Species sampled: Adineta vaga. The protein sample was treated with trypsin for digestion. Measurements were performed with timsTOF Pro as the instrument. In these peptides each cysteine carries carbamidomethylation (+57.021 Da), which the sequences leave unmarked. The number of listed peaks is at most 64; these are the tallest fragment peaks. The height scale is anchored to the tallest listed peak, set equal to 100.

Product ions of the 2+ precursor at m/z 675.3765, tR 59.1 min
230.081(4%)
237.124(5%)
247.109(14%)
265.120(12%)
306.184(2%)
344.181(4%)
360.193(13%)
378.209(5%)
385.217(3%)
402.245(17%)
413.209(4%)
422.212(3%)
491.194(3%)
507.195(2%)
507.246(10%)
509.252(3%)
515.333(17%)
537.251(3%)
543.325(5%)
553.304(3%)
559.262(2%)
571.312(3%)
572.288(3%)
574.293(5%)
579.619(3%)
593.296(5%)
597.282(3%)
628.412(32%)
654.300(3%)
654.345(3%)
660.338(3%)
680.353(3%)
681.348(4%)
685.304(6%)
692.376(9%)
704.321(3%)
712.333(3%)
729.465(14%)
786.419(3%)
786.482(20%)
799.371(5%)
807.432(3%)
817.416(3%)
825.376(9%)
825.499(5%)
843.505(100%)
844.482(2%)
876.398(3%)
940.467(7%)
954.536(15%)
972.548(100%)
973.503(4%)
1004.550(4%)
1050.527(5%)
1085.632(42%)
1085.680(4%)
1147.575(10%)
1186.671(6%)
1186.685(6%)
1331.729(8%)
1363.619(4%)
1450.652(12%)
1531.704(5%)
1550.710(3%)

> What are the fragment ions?
a2: 237.12
b2-H2O: 247.11
b2: 265.12
internal TIE: 344.18
b3-H2O: 360.19
b3: 378.21
y4-NH3: 385.22
y4: 402.25
b4: 507.25
y5: 515.33
y11++: 543.33
y6: 628.41
b7-H2O: 704.32
y7: 729.47
y8: 786.48
b8-H2O: 817.42
y9-H2O: 825.50
y9: 843.51
y10-H2O: 954.54
y10: 972.55
y11: 1085.63
y12: 1186.69

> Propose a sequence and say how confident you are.
YTIEGGTLLGAVR
Confidence: 99%

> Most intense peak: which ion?
Identity of m/z 843.505: y9 - the last 9 residues (GGTLLGAVR), charge 1+.

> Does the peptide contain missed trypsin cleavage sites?
None present.

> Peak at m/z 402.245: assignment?
mz=402.245; ion=y4; description=the last 4 residues (GAVR), charge 1+

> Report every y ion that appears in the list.
y4, y5, y6, y7, y8, y9, y10, y11 and y12.